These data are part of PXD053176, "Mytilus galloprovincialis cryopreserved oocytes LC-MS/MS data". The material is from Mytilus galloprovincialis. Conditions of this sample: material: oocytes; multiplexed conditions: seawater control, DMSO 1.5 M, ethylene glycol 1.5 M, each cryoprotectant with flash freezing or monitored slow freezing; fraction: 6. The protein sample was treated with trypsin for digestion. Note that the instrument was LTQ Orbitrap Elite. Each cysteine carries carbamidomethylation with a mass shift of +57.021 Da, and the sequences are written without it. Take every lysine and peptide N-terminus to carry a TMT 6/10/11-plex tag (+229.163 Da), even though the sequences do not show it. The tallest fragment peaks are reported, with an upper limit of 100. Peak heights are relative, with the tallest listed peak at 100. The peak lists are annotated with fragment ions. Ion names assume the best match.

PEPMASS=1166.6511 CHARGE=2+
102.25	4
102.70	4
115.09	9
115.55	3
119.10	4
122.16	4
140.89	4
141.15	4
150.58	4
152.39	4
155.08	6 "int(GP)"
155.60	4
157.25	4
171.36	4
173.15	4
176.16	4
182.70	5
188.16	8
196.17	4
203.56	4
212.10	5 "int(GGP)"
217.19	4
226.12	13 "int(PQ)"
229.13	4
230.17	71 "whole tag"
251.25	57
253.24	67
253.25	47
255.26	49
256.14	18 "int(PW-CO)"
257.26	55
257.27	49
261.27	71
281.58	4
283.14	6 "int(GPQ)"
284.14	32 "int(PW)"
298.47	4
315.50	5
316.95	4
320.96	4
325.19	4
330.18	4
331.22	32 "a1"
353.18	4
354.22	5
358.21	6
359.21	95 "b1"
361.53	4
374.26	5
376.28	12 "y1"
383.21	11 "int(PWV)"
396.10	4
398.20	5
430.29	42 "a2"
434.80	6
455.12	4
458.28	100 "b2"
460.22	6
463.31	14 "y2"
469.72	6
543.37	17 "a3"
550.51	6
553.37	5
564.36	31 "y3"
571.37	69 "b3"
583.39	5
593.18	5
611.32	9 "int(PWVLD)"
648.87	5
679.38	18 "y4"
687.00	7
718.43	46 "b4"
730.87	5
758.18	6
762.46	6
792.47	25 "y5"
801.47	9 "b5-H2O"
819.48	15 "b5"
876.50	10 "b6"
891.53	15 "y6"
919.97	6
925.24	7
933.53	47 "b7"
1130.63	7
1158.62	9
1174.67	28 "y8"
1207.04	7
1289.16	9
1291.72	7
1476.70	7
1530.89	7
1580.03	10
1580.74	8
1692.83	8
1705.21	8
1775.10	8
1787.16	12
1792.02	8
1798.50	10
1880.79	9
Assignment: EVIFTGGPQPWVLDTSK, probability 99%
Modifications: only the fixed ones
Chemical formula: C103[13C]8H172N22[15N]2O30
Precursor mass error: -0.2 ppm
Intensity explained: 51%
Backbone bonds with an ion: 14 of 16
Measured neutral mass: 2331.288 Da
Residues whose order the peaks leave open: P8-Q9, P10-W11